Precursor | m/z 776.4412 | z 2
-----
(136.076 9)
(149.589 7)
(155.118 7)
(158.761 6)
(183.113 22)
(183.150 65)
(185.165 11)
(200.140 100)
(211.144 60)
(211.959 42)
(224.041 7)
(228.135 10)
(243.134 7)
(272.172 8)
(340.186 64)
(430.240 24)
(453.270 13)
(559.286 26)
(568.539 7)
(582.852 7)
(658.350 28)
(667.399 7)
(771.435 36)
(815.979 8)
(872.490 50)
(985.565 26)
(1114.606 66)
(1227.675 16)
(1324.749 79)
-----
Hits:
- NLPLELTLVEASPR (confidence 99%)
Modified residues: none
Monoisotopic mass: 1550.8668 Da
Precursor error: +0.7 ppm
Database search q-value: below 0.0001
Organism: Bacillus subtilis
Neutral mass: 1550.868 Da
Peak labels: {"int LP-CO": 183.150, "a2": 200.140, "int LP": 211.144, "b2": 228.135, "int LE": 243.134, "y2": 272.172, "int PLE": 340.186, "y4": 430.240, "int LPLE": 453.270, "y5": 559.286, "y6": 658.350, "int PLELTL": 667.399, "y7": 771.435, "y8": 872.490, "y9": 985.565, "y10": 1114.606, "y12": 1324.749}

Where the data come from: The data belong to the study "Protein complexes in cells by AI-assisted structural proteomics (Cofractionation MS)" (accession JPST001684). Sample from Bacillus subtilis subsp. subtilis str. 168. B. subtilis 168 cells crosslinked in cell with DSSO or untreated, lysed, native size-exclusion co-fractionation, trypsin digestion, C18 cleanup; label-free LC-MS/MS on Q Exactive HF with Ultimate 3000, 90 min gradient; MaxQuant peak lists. Experimental condition: strain: 168. Digestion was done with trypsin.